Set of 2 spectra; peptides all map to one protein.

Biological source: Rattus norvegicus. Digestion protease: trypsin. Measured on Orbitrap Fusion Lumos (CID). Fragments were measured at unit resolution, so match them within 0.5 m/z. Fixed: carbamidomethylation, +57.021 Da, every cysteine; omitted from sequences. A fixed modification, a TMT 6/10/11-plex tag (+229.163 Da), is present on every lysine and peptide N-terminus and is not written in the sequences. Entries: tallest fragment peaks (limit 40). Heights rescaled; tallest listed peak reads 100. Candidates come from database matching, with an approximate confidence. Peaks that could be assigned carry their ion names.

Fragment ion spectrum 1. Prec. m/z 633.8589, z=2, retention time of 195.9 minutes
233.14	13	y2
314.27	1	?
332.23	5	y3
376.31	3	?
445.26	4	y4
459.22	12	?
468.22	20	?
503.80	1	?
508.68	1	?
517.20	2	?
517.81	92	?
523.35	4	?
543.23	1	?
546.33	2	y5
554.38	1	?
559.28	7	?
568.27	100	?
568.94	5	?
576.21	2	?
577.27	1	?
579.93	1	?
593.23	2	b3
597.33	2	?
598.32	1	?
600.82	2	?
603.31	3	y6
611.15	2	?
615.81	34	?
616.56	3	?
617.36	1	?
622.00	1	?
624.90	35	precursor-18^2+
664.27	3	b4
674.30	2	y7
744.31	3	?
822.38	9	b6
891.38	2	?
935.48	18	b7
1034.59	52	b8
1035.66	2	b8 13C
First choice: YEAAGTLVTL
Confidence: 99%
Could also be: nothing close

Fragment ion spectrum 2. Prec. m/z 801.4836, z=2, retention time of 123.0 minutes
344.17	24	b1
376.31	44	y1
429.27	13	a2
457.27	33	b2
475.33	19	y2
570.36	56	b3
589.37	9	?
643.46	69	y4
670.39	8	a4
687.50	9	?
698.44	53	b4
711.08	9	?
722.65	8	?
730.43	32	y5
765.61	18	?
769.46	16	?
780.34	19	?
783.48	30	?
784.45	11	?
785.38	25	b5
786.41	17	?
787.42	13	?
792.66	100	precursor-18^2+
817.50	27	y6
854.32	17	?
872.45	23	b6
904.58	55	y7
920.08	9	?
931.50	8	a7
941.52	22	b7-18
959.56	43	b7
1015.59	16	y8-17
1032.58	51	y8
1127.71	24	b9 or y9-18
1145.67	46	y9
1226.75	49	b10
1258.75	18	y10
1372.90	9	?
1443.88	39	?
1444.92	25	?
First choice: NLLQSSSPAVK
Confidence: 99%
Could also be: nothing close

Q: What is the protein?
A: Coatomer subunit beta (Copb1, P23514).

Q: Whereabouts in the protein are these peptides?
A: NLLQSSSPAVK (251-261), YEAAGTLVTL (262-271).

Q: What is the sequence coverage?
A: A total of 21 of 953 residues (2%).